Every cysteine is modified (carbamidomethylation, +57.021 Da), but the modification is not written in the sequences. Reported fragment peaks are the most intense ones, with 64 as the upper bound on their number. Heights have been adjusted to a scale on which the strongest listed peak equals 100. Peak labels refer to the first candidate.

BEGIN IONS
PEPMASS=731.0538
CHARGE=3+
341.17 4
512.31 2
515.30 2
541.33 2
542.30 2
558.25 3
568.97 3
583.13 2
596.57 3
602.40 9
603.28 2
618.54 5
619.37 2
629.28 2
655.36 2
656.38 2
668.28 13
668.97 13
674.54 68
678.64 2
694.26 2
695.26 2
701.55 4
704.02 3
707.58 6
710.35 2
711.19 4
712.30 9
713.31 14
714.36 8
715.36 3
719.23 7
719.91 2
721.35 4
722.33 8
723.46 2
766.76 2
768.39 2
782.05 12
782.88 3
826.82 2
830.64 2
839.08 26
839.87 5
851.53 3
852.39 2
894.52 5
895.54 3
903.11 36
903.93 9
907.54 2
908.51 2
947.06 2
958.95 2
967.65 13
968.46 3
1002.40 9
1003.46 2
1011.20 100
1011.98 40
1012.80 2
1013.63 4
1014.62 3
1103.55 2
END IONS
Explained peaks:
| m/z | ion |
|---|---|
| 568.97 | y10^2+ |
| 602.40 | y16^3+ |
| 618.54 | y11^2+ |
| 668.28 | y12^2+ |
| 674.54 | y18^3+ |
| 710.35 | b7-18 |
| 782.05 | y14^2+ |
| 839.08 | y15^2+ |
| 851.53 | y7 |
| 852.39 | y7 M+1 |
| 903.11 | y16^2+ |
| 967.65 | y17^2+ |
| 1002.40 | y18-18^2+ or y18-17^2+ |
| 1011.20 | y18^2+ |
Shortlist:
1) AVSEQNVEVVLTAHPTQVNR (0.99)
PTMs: none | Molecular formula: C93H155N29O32 | Intensity explained: 58% | Bonds covered: 9 of 19 | Residues whose order the peaks leave open: A1-V2, V7-E8, L11-A13, H14-R20

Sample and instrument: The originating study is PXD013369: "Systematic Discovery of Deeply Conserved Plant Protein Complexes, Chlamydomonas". Sample: Chlamydomonas reinhardtii. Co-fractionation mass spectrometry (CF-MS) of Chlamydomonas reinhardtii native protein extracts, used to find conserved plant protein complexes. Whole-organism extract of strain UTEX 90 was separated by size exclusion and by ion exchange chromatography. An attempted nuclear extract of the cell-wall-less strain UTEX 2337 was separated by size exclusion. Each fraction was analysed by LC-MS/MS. Conditions of this sample: run type: fraction series; strain: UTEX 2337 (cell wall-less); material: whole cells; extract: nuclear extract (CelLytic PN kit); method: size exclusion fractionation (BioSep-SEC-s4000), Orbitrap Fusion; fraction: 14. Protein digestion was performed with trypsin. MS2 resolution: low (0.5 m/z tolerance).